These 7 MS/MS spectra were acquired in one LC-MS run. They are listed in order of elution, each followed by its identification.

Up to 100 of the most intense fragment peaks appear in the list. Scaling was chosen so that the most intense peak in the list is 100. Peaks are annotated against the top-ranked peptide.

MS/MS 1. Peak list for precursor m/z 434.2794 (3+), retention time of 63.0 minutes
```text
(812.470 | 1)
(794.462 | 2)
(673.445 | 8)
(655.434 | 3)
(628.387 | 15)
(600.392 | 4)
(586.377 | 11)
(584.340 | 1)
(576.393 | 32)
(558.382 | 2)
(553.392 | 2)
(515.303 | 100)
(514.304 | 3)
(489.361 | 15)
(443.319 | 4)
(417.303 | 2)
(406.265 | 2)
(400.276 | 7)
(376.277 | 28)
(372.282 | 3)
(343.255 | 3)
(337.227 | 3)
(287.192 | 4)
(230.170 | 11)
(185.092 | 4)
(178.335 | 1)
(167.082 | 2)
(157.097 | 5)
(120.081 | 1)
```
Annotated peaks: y1 = 376.277 | y2 = 489.361 | y3 = 576.393 | y4 = 673.445 | y4++ = 337.227 | b1 = 287.192 | b2 = 400.276 | b3 = 515.303 | b4 = 628.387 | b6 = 812.470 | y3-H2O = 558.382 | y4-H2O = 655.434 | b6-H2O = 794.462 | a2 = 372.282 | a4 = 600.392 | internal PS-CO = 157.097 | internal PS-H2O = 167.082 | internal PS = 185.092 | intact tag = 230.170
Best candidate: (+229.16)-GLDIPSIK(+229.16)
Chance of being right: 99%
Lower-ranked matches: nothing close
Mods: a TMT 6/10/11-plex tag on the N-terminus and a TMT 6/10/11-plex tag on K8 | Calculated monoisotopic mass: 1299.8168 Da | Matched intensity: 89% | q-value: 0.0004 | Precursor neutral mass: 1299.816 Da

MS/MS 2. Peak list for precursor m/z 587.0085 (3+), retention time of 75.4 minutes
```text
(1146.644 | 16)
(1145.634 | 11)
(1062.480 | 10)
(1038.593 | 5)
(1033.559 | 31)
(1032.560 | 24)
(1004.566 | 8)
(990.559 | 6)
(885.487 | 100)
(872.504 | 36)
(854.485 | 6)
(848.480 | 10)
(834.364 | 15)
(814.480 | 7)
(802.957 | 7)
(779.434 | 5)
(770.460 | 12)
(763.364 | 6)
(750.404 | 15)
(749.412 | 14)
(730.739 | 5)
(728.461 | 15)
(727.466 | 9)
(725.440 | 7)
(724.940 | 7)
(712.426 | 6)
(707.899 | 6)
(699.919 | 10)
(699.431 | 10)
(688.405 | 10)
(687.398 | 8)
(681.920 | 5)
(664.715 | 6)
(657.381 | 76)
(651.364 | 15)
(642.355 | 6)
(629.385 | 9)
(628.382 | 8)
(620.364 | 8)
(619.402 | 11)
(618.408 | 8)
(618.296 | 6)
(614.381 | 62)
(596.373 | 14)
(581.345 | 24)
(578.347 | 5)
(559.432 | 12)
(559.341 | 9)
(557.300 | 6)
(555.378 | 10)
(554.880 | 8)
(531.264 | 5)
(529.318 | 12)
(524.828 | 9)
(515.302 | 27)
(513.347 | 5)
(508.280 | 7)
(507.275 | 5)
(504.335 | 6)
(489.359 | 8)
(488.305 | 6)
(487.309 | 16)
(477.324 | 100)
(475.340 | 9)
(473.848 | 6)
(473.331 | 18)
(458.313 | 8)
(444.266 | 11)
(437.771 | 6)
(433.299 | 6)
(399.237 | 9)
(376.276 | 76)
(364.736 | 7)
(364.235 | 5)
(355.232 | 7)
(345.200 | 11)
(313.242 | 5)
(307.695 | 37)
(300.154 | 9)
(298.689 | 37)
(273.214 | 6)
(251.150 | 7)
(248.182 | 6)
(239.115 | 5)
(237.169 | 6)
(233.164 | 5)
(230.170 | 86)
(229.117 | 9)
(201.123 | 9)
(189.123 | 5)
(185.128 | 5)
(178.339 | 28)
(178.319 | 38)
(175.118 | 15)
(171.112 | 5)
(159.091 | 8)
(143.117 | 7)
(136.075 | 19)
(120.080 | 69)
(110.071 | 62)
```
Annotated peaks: y1 = 376.276 | y2 = 477.324 | y3 = 614.381 | y3++ = 307.695 | y4 = 727.466 | y4++ = 364.235 | y5++ = 437.771 | b1 = 345.200 | b2 = 444.266 | b3 = 515.302 | b5 = 657.381 | b6 = 770.460 | b7 = 885.487 | b8 = 1032.560 | b9 = 1145.634 | y3-H2O = 596.373 | y3-H2O++ = 298.689 | y4-H2O++ = 355.232 | a3 = 487.309 | a5 = 629.385 | a8 = 1004.566 | internal VA-CO = 143.117 | internal VA = 171.112 | internal AL = 185.128 | internal LD-CO = 201.123 | internal LD = 229.117 | internal HT = 239.115 | internal LH = 251.150 | internal ALD = 300.154 | imm H = 110.071 | imm F = 120.080 | intact tag = 230.170
Best candidate: (+229.16)-DVAAALDFLHTK(+229.16)
Chance of being right: 99%
Lower-ranked matches: nothing close
Mods: a TMT 6/10/11-plex tag on the N-terminus and a TMT 6/10/11-plex tag on K12 | Calculated monoisotopic mass: 1758.0082 Da | Matched intensity: 57% | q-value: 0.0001 | Precursor neutral mass: 1758.004 Da

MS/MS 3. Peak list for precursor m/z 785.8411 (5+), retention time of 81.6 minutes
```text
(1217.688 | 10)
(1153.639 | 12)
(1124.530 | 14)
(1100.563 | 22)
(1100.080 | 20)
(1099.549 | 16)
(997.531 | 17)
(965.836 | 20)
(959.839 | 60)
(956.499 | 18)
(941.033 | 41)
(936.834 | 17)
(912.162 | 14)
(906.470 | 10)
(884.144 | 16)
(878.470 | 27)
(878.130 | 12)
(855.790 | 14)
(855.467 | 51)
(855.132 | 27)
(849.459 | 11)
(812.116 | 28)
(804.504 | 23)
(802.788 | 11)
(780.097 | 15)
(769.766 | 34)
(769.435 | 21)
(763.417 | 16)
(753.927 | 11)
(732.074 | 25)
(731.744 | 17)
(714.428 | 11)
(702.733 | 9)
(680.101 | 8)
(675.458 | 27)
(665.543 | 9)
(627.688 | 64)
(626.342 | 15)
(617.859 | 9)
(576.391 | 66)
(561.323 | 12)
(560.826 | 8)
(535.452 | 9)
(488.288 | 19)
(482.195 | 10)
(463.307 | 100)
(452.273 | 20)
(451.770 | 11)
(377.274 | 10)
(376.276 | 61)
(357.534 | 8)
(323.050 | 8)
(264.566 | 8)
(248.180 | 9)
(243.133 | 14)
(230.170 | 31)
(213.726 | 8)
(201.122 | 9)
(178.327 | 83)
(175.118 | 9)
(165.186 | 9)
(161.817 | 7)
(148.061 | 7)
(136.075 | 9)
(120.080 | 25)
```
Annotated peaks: y1 = 376.276 | y2 = 463.307 | y3 = 576.391 | y4 = 675.458 | y5 = 804.504 | b4++ = 488.288 | b6++ = 626.342 | b10++ = 941.033 | b10+++ = 627.688 | b12+++ = 702.733 | b13+++ = 731.744 | b14++ = 1153.639 | b14+++ = 769.435 | b15++ = 1217.688 | b15+++ = 812.116 | b16+++ = 855.132 | b17+++ = 884.144 | b19+++ = 936.834 | b20+++ = 965.836 | internal SI = 201.122 | internal IE = 243.133 | imm F = 120.080 | intact tag = 230.170 | b13+++ iso1 = 732.074 | b14+++ iso1 = 769.766 | b16+++ iso1 = 855.467
Best candidate: (+229.16)-K(+229.16)IC(+57.02)DFENASK(+229.16)PQSIQESTGSIIEVLSK(+229.16)
Chance of being right: 99%
Lower-ranked matches: nothing close
Mods: a TMT 6/10/11-plex tag on the N-terminus, a TMT 6/10/11-plex tag on K1, carbamidomethylation on C3, a TMT 6/10/11-plex tag on K10 and a TMT 6/10/11-plex tag on K27 | Calculated monoisotopic mass: 3924.1689 Da | Matched intensity: 57% | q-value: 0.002 | Precursor neutral mass: 3924.169 Da

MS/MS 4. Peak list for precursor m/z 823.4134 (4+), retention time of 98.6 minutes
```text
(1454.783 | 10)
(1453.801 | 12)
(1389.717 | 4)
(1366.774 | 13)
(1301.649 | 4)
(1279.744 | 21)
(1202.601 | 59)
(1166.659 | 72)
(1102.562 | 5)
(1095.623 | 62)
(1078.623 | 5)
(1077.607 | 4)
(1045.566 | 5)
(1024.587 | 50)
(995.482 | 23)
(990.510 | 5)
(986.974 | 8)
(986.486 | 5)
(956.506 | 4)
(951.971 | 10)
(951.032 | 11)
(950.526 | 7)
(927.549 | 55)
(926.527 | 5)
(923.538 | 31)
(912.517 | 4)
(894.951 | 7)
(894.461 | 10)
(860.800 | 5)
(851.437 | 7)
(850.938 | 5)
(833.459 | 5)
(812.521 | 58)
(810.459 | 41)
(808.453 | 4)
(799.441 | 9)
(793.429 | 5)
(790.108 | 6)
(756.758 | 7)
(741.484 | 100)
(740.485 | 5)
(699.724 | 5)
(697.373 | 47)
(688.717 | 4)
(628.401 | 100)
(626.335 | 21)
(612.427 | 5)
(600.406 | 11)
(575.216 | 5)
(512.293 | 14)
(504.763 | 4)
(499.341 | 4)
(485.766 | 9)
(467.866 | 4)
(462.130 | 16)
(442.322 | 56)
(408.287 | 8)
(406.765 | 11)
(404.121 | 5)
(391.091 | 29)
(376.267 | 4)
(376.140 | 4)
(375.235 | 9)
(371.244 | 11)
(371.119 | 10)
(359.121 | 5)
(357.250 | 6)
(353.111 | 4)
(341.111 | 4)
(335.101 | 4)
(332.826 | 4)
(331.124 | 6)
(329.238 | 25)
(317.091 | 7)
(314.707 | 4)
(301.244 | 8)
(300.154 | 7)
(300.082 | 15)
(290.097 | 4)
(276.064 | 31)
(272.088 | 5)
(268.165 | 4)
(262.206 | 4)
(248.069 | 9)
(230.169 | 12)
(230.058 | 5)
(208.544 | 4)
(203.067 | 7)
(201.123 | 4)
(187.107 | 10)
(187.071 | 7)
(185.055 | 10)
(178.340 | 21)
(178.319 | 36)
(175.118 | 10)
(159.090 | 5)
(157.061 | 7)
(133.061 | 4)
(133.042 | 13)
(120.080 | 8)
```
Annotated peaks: y1 = 175.118 | y3 = 375.235 | y4 = 512.293 | y5 = 626.335 | y6 = 697.373 | y7 = 810.459 | y8 = 923.538 | y9 = 1024.587 | y10 = 1095.623 | y11 = 1166.659 | y12 = 1279.744 | y13 = 1366.774 | y14 = 1453.801 | y16++ = 850.938 | y17++ = 894.461 | y18++ = 951.971 | y19++ = 995.482 | b1 = 329.238 | b2 = 442.322 | b3 = 628.401 | b4 = 741.484 | b5 = 812.521 | b6 = 927.549 | b8 = 1202.601 | y7-NH3 = 793.429 | y10-H2O = 1077.607 | y19-H2O++ = 986.486 | y19-NH3++ = 986.974 | a1 = 301.244 | a3 = 600.406 | internal SD-H2O = 185.055 | internal AD = 187.071 | internal VS = 187.107 | internal SL = 201.123 | internal SD = 203.067 | internal SC(+57.02)-H2O = 230.058 | internal SC(+57.02) = 248.069 | internal SDS-H2O = 272.088 | internal DC(+57.02) = 276.064 | internal SDS = 290.097 | internal LAD = 300.154 | internal SSC(+57.02)-H2O = 317.091 | internal SSC(+57.02) = 335.101 | internal DC(+57.02)D = 391.091 | internal ADC(+57.02)D = 462.130 | imm C(cam) = 133.042 | imm W = 159.090 | intact tag = 230.169 | y16++ iso1 = 851.437
Best candidate: (+229.16)-VLWLADC(+57.02)DVSDSSC(+57.02)SSLAATLLANHSLR
Chance of being right: 99%
Lower-ranked matches: nothing close
Mods: a TMT 6/10/11-plex tag on the N-terminus, carbamidomethylation on C7 and carbamidomethylation on C14 | Calculated monoisotopic mass: 3289.6274 Da | Matched intensity: 77% | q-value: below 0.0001 | Precursor neutral mass: 3289.624 Da

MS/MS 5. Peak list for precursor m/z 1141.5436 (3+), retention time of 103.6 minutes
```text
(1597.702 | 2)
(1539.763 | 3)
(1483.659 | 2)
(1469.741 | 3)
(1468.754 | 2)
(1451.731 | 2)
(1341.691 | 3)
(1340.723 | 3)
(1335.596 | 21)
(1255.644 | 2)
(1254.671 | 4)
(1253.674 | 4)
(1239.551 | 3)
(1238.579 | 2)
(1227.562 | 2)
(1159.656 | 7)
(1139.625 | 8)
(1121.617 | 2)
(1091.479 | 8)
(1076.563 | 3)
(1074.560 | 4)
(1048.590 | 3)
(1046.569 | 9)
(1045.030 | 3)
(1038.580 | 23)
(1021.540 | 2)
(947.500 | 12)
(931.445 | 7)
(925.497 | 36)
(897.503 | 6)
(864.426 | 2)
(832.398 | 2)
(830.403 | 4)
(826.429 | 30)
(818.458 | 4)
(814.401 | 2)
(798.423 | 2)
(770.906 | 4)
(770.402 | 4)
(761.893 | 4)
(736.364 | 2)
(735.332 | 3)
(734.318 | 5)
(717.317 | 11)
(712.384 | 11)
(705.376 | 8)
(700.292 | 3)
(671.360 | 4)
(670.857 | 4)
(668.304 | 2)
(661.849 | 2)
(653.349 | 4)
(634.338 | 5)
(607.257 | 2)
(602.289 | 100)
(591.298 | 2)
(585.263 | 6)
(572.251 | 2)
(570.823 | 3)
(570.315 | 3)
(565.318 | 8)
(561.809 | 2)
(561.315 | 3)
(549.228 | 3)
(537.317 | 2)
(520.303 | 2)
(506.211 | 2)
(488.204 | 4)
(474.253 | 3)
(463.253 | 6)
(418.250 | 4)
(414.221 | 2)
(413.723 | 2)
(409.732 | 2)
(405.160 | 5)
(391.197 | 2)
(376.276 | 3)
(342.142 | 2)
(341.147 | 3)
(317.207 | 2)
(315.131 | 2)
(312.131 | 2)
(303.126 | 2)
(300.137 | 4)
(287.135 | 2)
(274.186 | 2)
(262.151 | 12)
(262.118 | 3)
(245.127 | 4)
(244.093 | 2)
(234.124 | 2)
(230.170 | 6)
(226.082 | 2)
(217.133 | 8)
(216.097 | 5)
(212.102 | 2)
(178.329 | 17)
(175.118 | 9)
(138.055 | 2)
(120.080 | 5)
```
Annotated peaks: y1 = 175.118 | y2 = 262.151 | y3 = 391.197 | y5 = 602.289 | y6 = 717.317 | y7 = 830.403 | y8 = 931.445 | y9 = 1091.479 | y11 = 1335.596 | y11++ = 668.304 | b1 = 317.207 | b2 = 418.250 | b3 = 565.318 | b4 = 712.384 | b5 = 826.429 | b6 = 925.497 | b7 = 1038.580 | b8 = 1139.625 | b9 = 1253.674 | b11 = 1468.754 | y2-NH3 = 245.127 | y4-NH3 = 488.204 | y5-NH3 = 585.263 | y6-NH3 = 700.292 | b8-H2O = 1121.617 | b11-NH3 = 1451.731 | a3 = 537.317 | a6 = 897.503 | internal PN = 212.102 | internal TN = 216.097 | internal EN-H2O = 226.082 | internal FN-CO = 234.124 | internal EN = 244.093 | internal FN = 262.118 | internal SQA = 287.135 | internal AEN = 315.131 | internal PNE = 341.147 | internal PFC(+57.02) = 405.160 | internal PFC(+57.02)TID = 734.318 | imm F = 120.080 | intact tag = 230.170 | b9 iso1 = 1254.671
Best candidate: (+229.16)-STFFNVLTNSQASAENFPFC(+57.02)TIDPNESR
Chance of being right: 99%
Lower-ranked matches: nothing close
Mods: a TMT 6/10/11-plex tag on the N-terminus and carbamidomethylation on C20 | Calculated monoisotopic mass: 3421.6088 Da | Matched intensity: 65% | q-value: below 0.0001 | Precursor neutral mass: 3421.609 Da

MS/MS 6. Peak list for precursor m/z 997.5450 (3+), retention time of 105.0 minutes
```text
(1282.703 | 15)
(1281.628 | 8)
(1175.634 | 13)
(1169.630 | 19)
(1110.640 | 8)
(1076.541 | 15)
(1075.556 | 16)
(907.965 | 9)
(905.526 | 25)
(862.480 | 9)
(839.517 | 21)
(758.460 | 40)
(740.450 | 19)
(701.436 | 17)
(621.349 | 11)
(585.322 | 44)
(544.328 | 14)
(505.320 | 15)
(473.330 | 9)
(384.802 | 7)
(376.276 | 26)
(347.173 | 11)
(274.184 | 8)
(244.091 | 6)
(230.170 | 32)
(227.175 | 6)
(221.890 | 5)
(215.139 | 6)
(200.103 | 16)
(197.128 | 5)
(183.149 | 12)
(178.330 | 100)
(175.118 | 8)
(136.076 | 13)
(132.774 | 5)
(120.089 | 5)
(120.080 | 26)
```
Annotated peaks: y1 = 376.276 | y2 = 505.320 | y4 = 701.436 | y5 = 758.460 | y6 = 905.526 | y17++ = 1076.541 | y19++ = 1175.634 | b3 = 544.328 | b5 = 740.450 | b6 = 839.517 | b9 = 1169.630 | b10 = 1282.703 | internal PV = 197.128 | internal QA = 200.103 | internal LL = 227.175 | internal NE = 244.091 | internal QAF = 347.173 | imm F = 120.080 | intact tag = 230.170
Best candidate: (+229.16)-NLSPVVSNELLEQAFSQFGPVEK(+229.16)
Chance of being right: 99%
Lower-ranked matches: nothing close
Mods: a TMT 6/10/11-plex tag on the N-terminus and a TMT 6/10/11-plex tag on K23 | Calculated monoisotopic mass: 2989.6166 Da | Matched intensity: 55% | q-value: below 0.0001 | Precursor neutral mass: 2989.613 Da

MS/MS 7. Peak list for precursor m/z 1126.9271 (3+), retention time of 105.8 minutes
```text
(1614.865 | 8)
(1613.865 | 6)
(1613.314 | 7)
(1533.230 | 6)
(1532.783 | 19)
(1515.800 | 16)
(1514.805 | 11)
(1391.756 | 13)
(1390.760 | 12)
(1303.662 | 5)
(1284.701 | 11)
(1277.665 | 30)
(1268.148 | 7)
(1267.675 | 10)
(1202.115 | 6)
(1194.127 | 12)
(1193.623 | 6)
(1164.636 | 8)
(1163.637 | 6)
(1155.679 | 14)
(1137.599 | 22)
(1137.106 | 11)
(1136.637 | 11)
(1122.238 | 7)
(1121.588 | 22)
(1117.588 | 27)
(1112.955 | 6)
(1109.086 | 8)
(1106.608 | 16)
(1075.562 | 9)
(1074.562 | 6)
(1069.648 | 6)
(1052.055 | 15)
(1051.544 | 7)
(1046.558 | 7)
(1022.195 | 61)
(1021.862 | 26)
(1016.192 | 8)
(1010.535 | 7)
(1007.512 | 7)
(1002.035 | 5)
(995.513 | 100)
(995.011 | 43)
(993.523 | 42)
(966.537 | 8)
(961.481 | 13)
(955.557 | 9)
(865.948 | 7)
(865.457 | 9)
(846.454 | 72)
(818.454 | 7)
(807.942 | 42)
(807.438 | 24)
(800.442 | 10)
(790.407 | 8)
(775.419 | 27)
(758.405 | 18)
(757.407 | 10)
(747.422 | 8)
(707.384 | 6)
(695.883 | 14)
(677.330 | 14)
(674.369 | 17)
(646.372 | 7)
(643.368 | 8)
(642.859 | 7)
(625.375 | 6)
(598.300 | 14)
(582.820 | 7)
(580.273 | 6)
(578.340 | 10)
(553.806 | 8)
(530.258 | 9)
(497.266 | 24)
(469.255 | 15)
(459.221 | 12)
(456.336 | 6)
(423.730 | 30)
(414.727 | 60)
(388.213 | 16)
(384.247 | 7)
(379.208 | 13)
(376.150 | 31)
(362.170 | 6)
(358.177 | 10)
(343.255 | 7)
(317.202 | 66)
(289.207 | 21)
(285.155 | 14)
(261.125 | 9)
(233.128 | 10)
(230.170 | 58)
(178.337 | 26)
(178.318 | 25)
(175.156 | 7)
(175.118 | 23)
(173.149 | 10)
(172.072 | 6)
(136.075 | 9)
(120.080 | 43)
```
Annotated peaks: y1 = 175.118 | y3 = 469.255 | y4 = 598.300 | y5 = 955.557 | y7 = 1155.679 | y7++ = 578.340 | y8 = 1284.701 | y8++ = 642.859 | y9++ = 707.384 | y10 = 1514.805 | y11 = 1613.865 | y11++ = 807.438 | y14++ = 995.011 | y15++ = 1051.544 | y18++ = 1193.623 | b1 = 317.202 | b4 = 674.369 | b5 = 775.419 | b6 = 846.454 | b7 = 993.523 | b8 = 1106.608 | b9 = 1163.637 | b10 = 1277.665 | b11 = 1390.760 | y8-NH3 = 1267.675 | b5-H2O = 757.407 | a1 = 289.207 | a4 = 646.372 | a5 = 747.422 | internal LGN = 285.155 | internal PPY = 358.177 | internal PYT = 362.170 | internal PYD = 376.150 | internal PPYT = 459.221 | internal PPYTA = 530.258 | internal PYTAF = 580.273 | internal PPYTAF = 677.330 | imm F = 120.080 | imm Y = 136.075 | intact tag = 230.170 | y11++ iso1 = 807.942 | y14++ iso1 = 995.513 | b9 iso1 = 1164.636 | y18++ iso1 = 1194.127 | b11 iso1 = 1391.756 | y10 iso1 = 1515.800 | y11 iso1 = 1614.865
Best candidate: (+229.16)-SPPYTAFLGNLPYDVTEESIK(+229.16)EFFR
Chance of being right: 99%
Lower-ranked matches: nothing close
Mods: a TMT 6/10/11-plex tag on the N-terminus and a TMT 6/10/11-plex tag on K21 | Calculated monoisotopic mass: 3377.7589 Da | Matched intensity: 58% | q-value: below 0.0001 | Precursor neutral mass: 3377.759 Da

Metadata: organism=Homo sapiens. Sample conditions: material: cultured cells. The proteins were cleaved with trypsin. Spectra from Orbitrap Fusion Lumos, fragmentation method HCD.